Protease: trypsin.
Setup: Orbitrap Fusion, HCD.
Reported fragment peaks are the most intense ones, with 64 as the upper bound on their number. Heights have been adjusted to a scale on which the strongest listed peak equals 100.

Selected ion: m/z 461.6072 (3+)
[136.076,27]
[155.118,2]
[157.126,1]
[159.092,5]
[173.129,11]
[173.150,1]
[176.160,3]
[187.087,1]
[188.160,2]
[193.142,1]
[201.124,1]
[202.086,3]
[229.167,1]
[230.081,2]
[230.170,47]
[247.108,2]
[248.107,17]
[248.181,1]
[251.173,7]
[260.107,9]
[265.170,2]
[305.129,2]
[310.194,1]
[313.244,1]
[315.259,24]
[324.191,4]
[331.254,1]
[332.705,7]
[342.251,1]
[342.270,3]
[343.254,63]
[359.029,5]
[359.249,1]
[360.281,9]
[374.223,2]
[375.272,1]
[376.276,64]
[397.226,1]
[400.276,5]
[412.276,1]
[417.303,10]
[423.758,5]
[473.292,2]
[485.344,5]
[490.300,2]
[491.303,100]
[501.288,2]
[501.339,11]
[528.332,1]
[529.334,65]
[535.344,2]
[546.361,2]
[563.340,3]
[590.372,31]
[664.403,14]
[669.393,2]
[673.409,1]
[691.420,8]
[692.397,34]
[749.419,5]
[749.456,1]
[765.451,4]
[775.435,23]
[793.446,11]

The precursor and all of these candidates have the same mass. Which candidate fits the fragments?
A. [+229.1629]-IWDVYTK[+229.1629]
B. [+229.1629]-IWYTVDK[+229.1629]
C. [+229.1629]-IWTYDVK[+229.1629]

(B)
b and y ions that find a matching peak: 3 for A, 8 for B and 5 for C.

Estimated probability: 0.99
Assignments: 136.076 -> Y immonium; 159.092 -> W immonium; 173.129 -> int. TV-CO; 201.124 -> int. TV; 230.170 -> whole tag; 315.259 -> a1; 343.254 -> b1; 359.249 -> y1-NH3; 376.276 -> y1; 473.292 -> y2-H2O; 491.303 -> y2; 501.339 -> a2; 529.334 -> b2; 590.372 -> y3; 664.403 -> a3; 673.409 -> y4-H2O; 691.420 -> y4; 692.397 -> b3; 765.451 -> a4; 775.435 -> b4-H2O; 793.446 -> b4